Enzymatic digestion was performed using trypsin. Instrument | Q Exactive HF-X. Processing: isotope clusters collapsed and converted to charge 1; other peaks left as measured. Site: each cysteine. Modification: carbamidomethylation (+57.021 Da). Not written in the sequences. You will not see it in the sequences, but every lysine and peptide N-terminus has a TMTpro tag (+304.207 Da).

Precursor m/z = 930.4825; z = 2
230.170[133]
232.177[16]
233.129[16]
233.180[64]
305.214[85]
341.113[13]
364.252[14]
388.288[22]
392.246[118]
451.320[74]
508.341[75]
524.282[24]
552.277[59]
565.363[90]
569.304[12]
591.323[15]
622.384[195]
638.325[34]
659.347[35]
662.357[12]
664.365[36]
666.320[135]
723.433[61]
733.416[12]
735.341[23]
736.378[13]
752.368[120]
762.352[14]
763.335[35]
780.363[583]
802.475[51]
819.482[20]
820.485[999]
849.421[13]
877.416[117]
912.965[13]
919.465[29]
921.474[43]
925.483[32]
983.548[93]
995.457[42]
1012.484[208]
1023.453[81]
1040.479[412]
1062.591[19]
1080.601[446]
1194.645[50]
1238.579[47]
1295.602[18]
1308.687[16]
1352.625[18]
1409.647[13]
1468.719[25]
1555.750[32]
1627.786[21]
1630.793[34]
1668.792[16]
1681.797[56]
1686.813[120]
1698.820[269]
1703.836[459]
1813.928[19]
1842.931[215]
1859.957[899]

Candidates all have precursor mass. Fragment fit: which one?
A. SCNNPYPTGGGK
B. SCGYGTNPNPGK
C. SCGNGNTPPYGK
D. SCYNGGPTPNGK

Answer: A
For the b and y ions, the match counts are 21 for A, 8 for B, 12 for C and 12 for D.

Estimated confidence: 99%
What each peak is:
305.214	whole tag
364.252	a1
392.246	b1
451.320	y1
508.341	y2
524.282	a2
552.277	b2
565.363	y3
622.384	y4
638.325	a3
666.320	b3
723.433	y5
752.368	a4
762.352	b4-H2O
763.335	b4-NH3
780.363	b4
802.475	y6-H2O
820.485	y6
849.421	a5
877.416	b5
921.474	p-H2O++
983.548	y7
1012.484	a6
1023.453	b6-NH3
1040.479	b6
1062.591	y8-H2O
1080.601	y8
1194.645	y9
1238.579	b8
1295.602	b9
1308.687	y10
1352.625	b10
1409.647	b11
1468.719	y11
1859.957	p